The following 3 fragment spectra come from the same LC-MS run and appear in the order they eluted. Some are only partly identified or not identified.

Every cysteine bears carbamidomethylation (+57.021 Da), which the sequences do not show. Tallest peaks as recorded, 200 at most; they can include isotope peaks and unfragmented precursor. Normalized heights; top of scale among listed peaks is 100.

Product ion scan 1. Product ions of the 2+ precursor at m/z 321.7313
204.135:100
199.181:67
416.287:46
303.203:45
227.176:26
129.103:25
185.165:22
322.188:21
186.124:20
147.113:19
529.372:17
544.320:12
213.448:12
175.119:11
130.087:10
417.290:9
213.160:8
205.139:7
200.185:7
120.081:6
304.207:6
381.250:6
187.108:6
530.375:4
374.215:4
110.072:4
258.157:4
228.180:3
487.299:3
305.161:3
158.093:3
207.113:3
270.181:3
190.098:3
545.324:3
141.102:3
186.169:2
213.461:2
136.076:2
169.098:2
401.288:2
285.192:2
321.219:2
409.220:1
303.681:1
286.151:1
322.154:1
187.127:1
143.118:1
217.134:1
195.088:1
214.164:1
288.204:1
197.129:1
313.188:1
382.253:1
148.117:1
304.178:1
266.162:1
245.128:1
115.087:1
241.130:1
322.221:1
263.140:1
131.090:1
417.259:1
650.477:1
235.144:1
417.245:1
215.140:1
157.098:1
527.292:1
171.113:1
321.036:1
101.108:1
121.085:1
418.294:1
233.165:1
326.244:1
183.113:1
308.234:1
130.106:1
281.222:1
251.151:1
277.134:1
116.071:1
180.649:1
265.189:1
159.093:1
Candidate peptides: none found

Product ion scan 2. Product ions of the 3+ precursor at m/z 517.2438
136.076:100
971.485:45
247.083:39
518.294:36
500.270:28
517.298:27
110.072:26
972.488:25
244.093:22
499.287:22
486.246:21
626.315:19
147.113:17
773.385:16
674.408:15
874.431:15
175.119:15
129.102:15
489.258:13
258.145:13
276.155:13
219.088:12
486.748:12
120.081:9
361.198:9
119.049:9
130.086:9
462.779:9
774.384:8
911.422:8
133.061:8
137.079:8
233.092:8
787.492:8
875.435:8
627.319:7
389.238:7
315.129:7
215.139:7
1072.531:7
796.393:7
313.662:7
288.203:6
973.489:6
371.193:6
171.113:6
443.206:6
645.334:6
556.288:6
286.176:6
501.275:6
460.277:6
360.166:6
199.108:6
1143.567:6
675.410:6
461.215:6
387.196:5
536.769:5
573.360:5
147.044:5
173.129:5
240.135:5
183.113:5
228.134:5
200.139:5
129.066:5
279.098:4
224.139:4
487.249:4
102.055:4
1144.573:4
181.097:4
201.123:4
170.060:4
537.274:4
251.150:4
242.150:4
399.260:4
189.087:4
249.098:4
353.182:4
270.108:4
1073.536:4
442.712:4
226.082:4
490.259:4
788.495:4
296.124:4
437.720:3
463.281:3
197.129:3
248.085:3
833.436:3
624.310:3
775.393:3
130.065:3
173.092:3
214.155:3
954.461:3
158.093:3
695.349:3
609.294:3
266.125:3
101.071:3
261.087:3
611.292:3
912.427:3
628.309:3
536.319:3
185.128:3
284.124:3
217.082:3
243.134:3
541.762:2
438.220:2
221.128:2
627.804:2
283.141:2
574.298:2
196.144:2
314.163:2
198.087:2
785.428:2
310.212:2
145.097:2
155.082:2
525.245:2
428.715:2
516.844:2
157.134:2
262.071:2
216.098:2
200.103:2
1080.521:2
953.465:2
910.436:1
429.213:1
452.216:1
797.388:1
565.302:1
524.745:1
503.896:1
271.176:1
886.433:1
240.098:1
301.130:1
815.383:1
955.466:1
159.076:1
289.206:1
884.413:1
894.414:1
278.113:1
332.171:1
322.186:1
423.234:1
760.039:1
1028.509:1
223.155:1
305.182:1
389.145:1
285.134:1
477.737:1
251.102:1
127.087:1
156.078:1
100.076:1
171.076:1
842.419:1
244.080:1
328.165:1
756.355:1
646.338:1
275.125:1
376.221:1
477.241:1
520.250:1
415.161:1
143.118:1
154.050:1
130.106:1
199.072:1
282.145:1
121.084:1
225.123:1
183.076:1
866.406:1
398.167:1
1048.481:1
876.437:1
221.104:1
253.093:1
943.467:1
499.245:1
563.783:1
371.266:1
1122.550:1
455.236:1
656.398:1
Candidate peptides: unassigned
Several fragments fit a peptide of similar m/z: YNQATPTFHQWR [z=3] - 175.119 y1+, 278.113 b2+, 361.198 y2+, 489.258 y3+, 626.315 y4+, 773.385 y5+, 874.431 y6+, 971.485 y7+, 1072.531 y8+, 1143.567 y9+

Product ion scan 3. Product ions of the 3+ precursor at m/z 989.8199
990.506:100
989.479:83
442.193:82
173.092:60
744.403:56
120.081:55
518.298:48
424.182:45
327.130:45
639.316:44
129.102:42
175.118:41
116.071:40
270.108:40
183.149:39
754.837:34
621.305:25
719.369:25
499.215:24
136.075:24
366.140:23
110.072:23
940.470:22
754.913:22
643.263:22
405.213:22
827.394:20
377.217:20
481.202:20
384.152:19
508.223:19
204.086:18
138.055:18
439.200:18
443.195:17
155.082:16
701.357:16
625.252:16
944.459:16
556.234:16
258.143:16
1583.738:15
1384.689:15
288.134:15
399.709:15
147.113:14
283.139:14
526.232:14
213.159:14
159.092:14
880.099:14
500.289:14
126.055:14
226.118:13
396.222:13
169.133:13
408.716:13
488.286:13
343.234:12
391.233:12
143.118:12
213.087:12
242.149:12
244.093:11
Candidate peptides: not identified

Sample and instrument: The protease here was trypsin. Precursor fragmentation: HCD.